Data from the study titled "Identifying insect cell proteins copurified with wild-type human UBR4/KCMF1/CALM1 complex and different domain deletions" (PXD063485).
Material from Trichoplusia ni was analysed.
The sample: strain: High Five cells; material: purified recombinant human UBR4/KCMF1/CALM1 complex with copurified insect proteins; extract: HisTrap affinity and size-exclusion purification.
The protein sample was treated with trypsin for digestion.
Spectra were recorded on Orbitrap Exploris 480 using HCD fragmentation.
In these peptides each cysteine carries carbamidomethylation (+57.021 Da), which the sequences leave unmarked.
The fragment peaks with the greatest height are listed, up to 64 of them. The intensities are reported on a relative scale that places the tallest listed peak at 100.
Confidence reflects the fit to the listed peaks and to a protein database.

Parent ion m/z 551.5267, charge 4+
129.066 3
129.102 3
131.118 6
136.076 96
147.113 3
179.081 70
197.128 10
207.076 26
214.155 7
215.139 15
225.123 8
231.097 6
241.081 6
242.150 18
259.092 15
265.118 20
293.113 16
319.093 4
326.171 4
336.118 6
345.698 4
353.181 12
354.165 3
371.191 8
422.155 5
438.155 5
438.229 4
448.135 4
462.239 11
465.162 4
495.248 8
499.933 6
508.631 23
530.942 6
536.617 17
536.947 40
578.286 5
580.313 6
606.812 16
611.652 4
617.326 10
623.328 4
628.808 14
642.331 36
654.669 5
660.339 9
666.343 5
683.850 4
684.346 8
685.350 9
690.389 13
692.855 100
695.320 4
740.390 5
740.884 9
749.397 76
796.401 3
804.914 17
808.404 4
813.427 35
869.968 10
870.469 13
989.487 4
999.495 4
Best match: [Carbamyl]-YEELQITAGRHGDSVRNSK 0.80
Measured neutral mass: 2202.078 Da
Assignments: y1 = 147.113 | y6 = 690.389 | y6^2 = 345.698 | y9 = 999.495 | y11^2 = 606.812 | y12^2 = 642.331 | y13^2 = 692.855 | y13^3 = 462.239 | y14^2 = 749.397 | y14^3 = 499.933 | y15^2 = 813.427 | y16^2 = 869.968 | y16^3 = 580.313 | y17^3 = 623.328 | y18^3 = 666.343 | b1 = 207.076 | b2 = 336.118 | b3 = 465.162 | y1-H2O = 129.102 | y13-H2O^2 = 683.850 | y13-NH3^2 = 684.346 | y14-H2O^2 = 740.390 | y14-NH3^2 = 740.884 | y15-NH3^2 = 804.914 | a1 = 179.081 | internal AG = 129.066 | internal IT-H2O = 197.128 | internal LQ-CO = 214.155 | internal IT = 215.139 | internal EE-CO = 231.097 | internal EE-H2O = 241.081 | internal LQ = 242.150 | internal EE = 259.092 | internal ELQ-H2O = 353.181 | internal ELQ = 371.191 | Y immonium = 136.076 | y16^2 13C = 870.469